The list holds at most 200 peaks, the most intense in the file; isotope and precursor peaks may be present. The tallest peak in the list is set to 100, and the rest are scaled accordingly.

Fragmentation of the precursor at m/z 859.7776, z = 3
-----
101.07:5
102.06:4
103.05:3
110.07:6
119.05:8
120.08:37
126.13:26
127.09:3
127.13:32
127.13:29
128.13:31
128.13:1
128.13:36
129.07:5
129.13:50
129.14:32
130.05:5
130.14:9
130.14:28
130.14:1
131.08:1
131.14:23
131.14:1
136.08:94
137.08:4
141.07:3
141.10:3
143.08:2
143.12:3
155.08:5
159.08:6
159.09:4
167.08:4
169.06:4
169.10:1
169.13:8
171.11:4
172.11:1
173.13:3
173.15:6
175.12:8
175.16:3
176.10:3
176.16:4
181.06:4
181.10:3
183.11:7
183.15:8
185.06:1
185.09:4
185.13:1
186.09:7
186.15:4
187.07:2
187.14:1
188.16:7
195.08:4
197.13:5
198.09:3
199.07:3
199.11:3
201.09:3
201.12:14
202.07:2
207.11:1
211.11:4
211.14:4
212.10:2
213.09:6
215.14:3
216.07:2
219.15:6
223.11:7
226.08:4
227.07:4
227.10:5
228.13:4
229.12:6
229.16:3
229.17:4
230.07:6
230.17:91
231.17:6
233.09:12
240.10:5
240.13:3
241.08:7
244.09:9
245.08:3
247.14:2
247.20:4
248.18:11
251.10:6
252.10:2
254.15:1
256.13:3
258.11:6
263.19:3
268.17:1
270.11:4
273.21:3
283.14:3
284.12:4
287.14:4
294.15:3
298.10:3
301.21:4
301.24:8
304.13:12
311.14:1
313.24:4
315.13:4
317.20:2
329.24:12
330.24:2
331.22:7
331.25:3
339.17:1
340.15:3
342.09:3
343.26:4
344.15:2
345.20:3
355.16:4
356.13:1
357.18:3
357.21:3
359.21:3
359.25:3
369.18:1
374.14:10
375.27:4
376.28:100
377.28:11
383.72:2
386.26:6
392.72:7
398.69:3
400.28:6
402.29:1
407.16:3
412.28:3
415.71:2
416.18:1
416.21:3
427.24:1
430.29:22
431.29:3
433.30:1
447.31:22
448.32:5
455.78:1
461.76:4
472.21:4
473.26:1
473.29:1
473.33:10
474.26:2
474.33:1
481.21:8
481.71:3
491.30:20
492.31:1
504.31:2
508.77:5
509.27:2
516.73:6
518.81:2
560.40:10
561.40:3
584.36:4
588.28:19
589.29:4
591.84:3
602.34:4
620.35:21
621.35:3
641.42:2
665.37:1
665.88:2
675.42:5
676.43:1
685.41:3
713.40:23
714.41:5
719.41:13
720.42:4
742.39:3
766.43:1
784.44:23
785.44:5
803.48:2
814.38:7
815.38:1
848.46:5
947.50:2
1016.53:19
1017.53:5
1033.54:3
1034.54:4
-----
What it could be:
1) (tmt)-VTPGEAYSYFVTGQEVEDK(tmt), near certain
Modifications: a TMT 6/10/11-plex tag on the N-terminus and a TMT 6/10/11-plex tag on K19 | Error: +2.2 ppm | Intensity explained: 69% | Bonds covered: 13 of 18 | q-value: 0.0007 | Protein match: Phosphoribosyl-AMP cyclohydrolase (EHUX00137_LOCUS19319, A0A7S3SFI4) | Species: Emiliania huxleyi | Observed mass: 2576.311 Da | Order not fixed by the main ion series: P3-G4, Y9-T12, G13-Q14
Assigned peaks: 376.28 = y1; 491.30 = y2; 620.35 = y3; 719.41 = y4; 848.46 = y5; 1033.54 = y7; 329.24 = b1; 430.29 = b2; 584.36 = b4; 713.40 = b5; 784.44 = b6; 947.50 = b7; 1034.54 = b8; 359.25 = y1-NH3; 473.29 = y2-H2O; 602.34 = y3-H2O; 412.28 = b2-H2O; 766.43 = b6-H2O; 1016.53 = b8-H2O; 301.24 = a1; 402.29 = a2; 685.41 = a5; 127.09 = internal PG-CO; 131.08 = internal TG-CO; 141.07 = internal TG-H2O; 155.08 = internal PG; 159.08 = internal TG; 169.06 = internal GE-H2O; 171.11 = internal TP-CO; 173.13 = internal VT-CO; 181.10 = internal TP-H2O; 183.11 = internal VT-H2O; 186.09 = internal GQ; 187.07 = internal GE; 199.11 = internal TP; 201.09 = internal EA; 201.12 = internal VT; 211.11 = internal EV-H2O; 219.15 = internal FV-CO; 223.11 = internal YS-CO; 227.07 = internal ED-H2O; 229.12 = internal EV; 233.09 = internal YS-H2O; 240.10 = internal QE-H2O; 245.08 = internal ED; 247.14 = internal FV; 251.10 = internal YS; 256.13 = internal TPG; 258.11 = internal QE; 283.14 = internal YF-CO; 284.12 = internal PGE; 287.14 = internal TGQ; 311.14 = internal YF; 315.13 = internal GQE; 339.17 = internal QEV-H2O; 344.15 = internal VED; 355.16 = internal PGEA; 357.18 = internal QEV; 416.18 = internal TGQE; 101.07 = immonium Q; 102.06 = immonium E; 120.08 = immonium F; 136.08 = immonium Y; 230.17 = cleaved tag; 126.13 = reporter; 127.13 = reporter; 127.13 = reporter; 128.13 = reporter; 128.13 = reporter; 128.13 = reporter; 129.13 = reporter; 129.14 = reporter; 130.14 = reporter; 130.14 = reporter; 130.14 = reporter; 131.14 = reporter; 131.14 = reporter; 137.08 = immonium Y iso1; 231.17 = cleaved tag iso1; 330.24 = b1 iso1; 377.28 = y1 iso1; 431.29 = b2 iso1; 492.31 = y2 iso1; 621.35 = y3 iso1; 714.41 = b5 iso1; 720.42 = y4 iso1; 785.44 = b6 iso1; 1017.53 = b8-H2O iso1

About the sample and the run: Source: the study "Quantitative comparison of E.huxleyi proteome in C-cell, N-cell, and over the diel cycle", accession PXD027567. Species sampled: Emiliania huxleyi. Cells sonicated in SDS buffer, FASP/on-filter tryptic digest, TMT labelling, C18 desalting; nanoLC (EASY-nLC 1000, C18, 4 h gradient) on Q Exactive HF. Protease used: trypsin. Tandem mass spectra were obtained on Q Exactive HF by means of HCD fragmentation.